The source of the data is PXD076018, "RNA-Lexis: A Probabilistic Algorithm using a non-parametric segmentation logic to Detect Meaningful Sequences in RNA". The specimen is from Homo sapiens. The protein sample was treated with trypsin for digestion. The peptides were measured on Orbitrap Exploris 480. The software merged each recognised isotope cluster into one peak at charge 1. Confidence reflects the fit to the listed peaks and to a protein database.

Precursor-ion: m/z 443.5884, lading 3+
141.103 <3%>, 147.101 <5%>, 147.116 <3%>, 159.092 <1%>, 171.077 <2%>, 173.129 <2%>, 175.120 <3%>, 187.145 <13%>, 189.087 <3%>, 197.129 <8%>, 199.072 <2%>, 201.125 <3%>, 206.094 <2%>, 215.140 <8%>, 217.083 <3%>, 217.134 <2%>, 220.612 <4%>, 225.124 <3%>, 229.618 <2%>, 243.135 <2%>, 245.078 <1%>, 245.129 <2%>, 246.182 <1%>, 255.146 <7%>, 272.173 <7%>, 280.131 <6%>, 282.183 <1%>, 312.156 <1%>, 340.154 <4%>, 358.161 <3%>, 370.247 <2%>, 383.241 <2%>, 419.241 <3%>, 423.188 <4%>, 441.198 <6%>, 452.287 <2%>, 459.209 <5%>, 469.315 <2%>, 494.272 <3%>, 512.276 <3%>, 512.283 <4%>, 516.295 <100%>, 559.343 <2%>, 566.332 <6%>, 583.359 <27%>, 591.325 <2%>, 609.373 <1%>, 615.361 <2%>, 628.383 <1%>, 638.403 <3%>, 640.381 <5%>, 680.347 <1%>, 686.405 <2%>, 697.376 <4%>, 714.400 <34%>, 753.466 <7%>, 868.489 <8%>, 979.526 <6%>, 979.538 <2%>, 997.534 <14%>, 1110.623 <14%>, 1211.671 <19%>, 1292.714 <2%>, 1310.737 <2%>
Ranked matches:
1) (cam)-KLAVNMVPFPR - possible, 55%
2) K(cam)LAVNMVPFPR - unlikely, 20%
The doubt is over which residue is modified.
Measured neutral mass: 1327.743 Da
Fragment annotation (top candidate):
y4 516.295
b6 714.400
b5 583.359
VP internal 197.129
y2 272.173
y2-NH3 255.146
b5-NH3 566.332
b6-NH3 697.376
b2-H2O^2 141.103
y3 419.241
y1 175.120
PF-CO internal 217.134
a6 686.405
b3 370.247
b4 469.315
y5 615.361
PF internal 245.129
b4-NH3 452.287
b2-NH3 282.183